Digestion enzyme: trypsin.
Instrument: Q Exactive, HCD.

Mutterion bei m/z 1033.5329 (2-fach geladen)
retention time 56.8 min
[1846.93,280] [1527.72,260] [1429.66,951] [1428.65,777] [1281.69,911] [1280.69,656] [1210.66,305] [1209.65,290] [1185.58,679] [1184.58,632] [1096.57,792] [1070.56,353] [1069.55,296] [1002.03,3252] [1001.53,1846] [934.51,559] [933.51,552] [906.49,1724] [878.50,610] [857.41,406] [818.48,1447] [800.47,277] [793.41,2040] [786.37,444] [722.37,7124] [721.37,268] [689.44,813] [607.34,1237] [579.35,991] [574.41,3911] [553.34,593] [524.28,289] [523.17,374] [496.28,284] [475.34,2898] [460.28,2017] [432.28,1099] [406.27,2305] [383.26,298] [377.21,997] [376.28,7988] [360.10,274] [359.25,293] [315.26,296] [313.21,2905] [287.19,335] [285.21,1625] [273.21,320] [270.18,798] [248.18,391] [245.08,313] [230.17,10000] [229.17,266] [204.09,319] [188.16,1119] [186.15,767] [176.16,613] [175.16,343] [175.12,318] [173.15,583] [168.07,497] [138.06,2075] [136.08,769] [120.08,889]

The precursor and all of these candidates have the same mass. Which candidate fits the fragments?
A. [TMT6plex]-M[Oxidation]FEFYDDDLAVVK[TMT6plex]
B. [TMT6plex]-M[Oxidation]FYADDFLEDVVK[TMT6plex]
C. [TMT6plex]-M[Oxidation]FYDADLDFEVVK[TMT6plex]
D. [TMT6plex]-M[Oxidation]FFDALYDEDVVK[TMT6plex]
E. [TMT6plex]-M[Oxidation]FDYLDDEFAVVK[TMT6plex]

Selected: D, [TMT6plex]-M[Oxidation]FFDALYDEDVVK[TMT6plex]. b and y ions with a match: 5 for A, 7 for B, 5 for C, 13 for D and 5 for E.

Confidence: 99%
Fragment assignments: 376.28 (y1); 475.34 (y2); 574.41 (y3); 689.44 (y4); 818.48 (y5); 933.51 (y6); 1096.57 (y7); 1209.65 (y8); 1280.69 (y9); 377.21 (b1); 524.28 (b2); 786.37 (b4); 857.41 (b5); 359.25 (y1-NH3); 800.47 (y5-H2O); 460.28 (b2-CH4SO); 607.34 (b3-CH4SO); 722.37 (b4-CH4SO); 793.41 (b5-CH4SO); 906.49 (b6-CH4SO); 1069.55 (b7-CH4SO); 1184.58 (b8-CH4SO); 1428.65 (b10-CH4SO); 1527.72 (b11-CH4SO); 496.28 (a2); 1001.53 (p-CH4SO^2); 360.10 (int(DED)); 523.17 (int(YDED)); 120.08 (imm F); 136.08 (imm Y); 230.17 (cleaved tag); 934.51 (y6+i); 1002.03 (p-CH4SO^2+i); 1070.56 (b7-CH4SO+i); 1185.58 (b8-CH4SO+i); 1210.66 (y8+i); 1281.69 (y9+i); 1429.66 (b10-CH4SO+i)